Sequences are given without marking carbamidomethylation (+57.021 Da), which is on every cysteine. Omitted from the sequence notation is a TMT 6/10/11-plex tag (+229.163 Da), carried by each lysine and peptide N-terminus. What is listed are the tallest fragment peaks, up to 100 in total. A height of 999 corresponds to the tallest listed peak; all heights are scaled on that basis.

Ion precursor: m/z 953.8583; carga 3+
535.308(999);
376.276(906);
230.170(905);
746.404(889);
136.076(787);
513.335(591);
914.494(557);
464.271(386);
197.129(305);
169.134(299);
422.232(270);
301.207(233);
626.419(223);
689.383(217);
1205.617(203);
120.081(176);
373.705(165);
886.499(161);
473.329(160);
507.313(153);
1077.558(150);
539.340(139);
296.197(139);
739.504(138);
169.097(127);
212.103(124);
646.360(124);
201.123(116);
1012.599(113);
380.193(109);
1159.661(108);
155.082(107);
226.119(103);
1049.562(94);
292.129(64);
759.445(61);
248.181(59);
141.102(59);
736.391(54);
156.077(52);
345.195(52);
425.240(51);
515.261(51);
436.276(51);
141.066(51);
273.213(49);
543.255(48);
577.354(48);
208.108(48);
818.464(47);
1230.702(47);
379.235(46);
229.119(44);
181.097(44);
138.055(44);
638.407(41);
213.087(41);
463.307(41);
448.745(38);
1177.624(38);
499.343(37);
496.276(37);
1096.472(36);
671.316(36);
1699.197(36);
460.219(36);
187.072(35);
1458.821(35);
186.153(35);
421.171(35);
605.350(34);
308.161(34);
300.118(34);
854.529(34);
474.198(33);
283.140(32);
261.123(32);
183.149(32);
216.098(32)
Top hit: AYAPGGPAYQPVVEAFGTDILHK (90%)
Modified residues: only the fixed ones; Molecular formula: C128[13C]8H205N29[15N]2O36; Theoretical neutral mass: 2858.5373 Da; Intensity explained: 83%; Bonds covered: 17 of 22; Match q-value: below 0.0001; Measured neutral mass: 2858.553 Da; Stretches of unproven order: P4-G5, P7-A8, P11-V12, V13-E14, G17-T18
Marked peaks: y1 = 376.28; y2 = 513.34; y3 = 626.42; y4 = 739.50; y5 = 854.53; y7 = 1012.60; y8 = 1159.66; y9 = 1230.70; y11 = 1458.82; b1 = 301.21; b2 = 464.27; b3 = 535.31; b5 = 689.38; b6 = 746.40; b8 = 914.49; b9 = 1077.56; b10 = 1205.62; a1 = 273.21; a2 = 436.28; a3 = 507.31; a8 = 886.50; a9 = 1049.56; a10 = 1177.62; int AP-CO = 141.10; int PG = 155.08; int AP = 169.10; int PV-CO = 169.13; int PV = 197.13; int VE-CO = 201.12; int PGG = 212.10; int QP = 226.12; int VE = 229.12; int APGG = 283.14; int YQ = 292.13; int PVV = 296.20; int PGGPA = 380.19; int FGTD = 421.17; int PVVE = 425.24; int PAYQ = 460.22; int PVVEA = 496.28; int PGGPAY = 543.26; imm. F = 120.08; imm. Y = 136.08; intact tag = 230.17

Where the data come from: The origin of the sample is Mus musculus. Experimental condition: material: liver. The proteins underwent trypsin digestion. Instrument used: Q Exactive HF.